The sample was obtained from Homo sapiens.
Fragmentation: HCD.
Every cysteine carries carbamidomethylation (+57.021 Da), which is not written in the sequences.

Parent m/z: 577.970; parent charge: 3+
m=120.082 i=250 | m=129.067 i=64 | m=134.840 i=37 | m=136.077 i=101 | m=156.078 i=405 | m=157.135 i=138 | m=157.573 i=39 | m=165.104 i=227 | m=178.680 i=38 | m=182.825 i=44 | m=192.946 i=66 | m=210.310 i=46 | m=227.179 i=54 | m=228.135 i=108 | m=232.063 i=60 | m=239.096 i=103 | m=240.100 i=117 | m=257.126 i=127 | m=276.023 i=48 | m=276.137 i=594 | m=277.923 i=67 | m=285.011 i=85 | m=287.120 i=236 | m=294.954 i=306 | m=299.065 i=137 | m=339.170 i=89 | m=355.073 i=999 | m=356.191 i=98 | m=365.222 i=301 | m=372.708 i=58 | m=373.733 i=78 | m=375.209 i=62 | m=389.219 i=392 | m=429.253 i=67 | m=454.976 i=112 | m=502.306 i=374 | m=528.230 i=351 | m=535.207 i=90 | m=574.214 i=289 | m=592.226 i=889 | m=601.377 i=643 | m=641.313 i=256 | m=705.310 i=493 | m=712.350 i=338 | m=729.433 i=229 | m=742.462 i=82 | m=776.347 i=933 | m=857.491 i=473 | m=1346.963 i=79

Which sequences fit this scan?
FQLLVQQVALGTM(ox)MH (prob. 90%)

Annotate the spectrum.
776.347 y7, 592.226 y5, 601.377 b5, 276.137 b2, 705.310 y6, 857.491 b7, 156.078 y1, 389.219 b3, 502.306 b4, 528.230 y5-CH4SO, 712.350 y7-CH4SO, 574.214 y5-H2O, 641.313 y6-CH4SO, 120.082 F immonium, 287.120 y2, 729.433 b6, 257.126 internal-QQ, 228.135 internal-VQ, 535.207 y4, 227.179 internal-LL

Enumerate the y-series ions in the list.
y1, y2, y4, y5, y6 and y7.

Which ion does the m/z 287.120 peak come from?
The ion y2 accounts for m/z 287.120: the last 2 residues (MH), charge 1+.

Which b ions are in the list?
b2, b3, b4, b5, b6 and b7.